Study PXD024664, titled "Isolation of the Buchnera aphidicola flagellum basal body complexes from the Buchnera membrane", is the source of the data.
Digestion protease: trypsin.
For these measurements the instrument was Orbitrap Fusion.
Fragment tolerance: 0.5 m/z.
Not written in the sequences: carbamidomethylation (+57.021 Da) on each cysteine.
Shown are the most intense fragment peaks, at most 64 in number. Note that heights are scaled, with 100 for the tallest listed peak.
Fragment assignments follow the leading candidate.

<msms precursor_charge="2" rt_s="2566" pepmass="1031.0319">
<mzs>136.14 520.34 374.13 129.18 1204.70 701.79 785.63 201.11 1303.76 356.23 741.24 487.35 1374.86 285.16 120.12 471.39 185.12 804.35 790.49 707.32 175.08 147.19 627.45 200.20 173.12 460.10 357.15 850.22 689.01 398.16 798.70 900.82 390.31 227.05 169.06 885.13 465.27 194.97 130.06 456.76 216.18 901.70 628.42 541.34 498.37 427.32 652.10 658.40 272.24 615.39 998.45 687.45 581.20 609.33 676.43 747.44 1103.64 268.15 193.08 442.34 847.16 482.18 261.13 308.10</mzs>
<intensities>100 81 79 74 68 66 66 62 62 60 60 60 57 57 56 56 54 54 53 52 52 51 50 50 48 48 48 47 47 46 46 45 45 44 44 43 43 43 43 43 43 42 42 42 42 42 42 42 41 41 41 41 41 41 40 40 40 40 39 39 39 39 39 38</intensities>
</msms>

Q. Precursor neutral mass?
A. 2060.049 Da, calculated as (m/z − 1.00728) × 2.

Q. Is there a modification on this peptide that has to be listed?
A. Nope.

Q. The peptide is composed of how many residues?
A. Residue count: 20.

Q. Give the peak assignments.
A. 520.34 (y_4), 129.18 (y_1-H2O), 1204.70 (y_11), 201.11 (b_2), 1303.76 (y_12), 487.35 (b_5), 1374.86 (y_13), 804.35 (y_7), 147.19 (y_1), 173.12 (a_2), 658.40 (y_6-H2O), 687.45 (b_7), 676.43 (y_6), 1103.64 (y_10), 261.13 (y_2)

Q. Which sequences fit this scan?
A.
  ISNTALSAVTADLQGVCVNK - confident

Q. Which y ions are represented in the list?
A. y1, y2, y4, y6, y7, y10, y11, y12 and y13.

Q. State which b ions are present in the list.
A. b2, b5 and b7.

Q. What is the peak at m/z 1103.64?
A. Peak at m/z 1103.64, assigned y_10: the last 10 residues (ADLQGVCVNK), charge 1+.